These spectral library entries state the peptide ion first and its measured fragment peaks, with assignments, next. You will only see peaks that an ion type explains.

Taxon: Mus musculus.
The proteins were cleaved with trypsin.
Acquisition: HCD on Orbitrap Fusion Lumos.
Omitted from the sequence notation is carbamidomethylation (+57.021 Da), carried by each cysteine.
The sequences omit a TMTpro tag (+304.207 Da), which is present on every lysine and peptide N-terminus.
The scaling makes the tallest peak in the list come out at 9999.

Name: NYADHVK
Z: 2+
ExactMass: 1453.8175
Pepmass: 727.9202
masses: [1036.58, 1004.52, 905.44, 877.45, 873.52, 802.48, 768.39, 718.91, 687.45, 653.36, 625.37, 582.32, 550.39, 451.32, 419.26, 305.22, 110.07]
heights: [884, 2599, 5725, 1436, 725, 1466, 9999, 950, 6035, 1762, 568, 1607, 4583, 6718, 2754, 1672, 670]
label: ["y6", "b6", "b5", "a5", "y5", "y4", "b4", "precursor-H2O^2", "y3", "b3", "a3", "b2", "y2", "y1", "b1", "tag ion", "Imm-H"]
Match confidence: 0.99

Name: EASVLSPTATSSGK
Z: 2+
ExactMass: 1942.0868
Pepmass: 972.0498
masses: [1252.70, 1139.62, 1053.59, 1052.59, 891.51, 873.49, 854.49, 804.48, 783.45, 776.48, 691.40, 682.40, 673.38, 663.40, 595.38, 592.33, 574.32, 508.34, 505.29, 451.32, 434.26, 406.26, 305.21]
heights: [1097, 2062, 7280, 6032, 5364, 1184, 1756, 8579, 3465, 1209, 9644, 4170, 2612, 2843, 3194, 9999, 1222, 4093, 3680, 3803, 7121, 1540, 3962]
label: ["y10", "y9", "y8 M+1", "y8", "b6", "b6-H2O", "y6", "b5", "y5", "a5", "b4", "y4", "b4-H2O", "a4", "y3", "b3", "b3-H2O", "y2", "b2", "y1", "b1", "a1", "tag ion"]
Match confidence: 0.99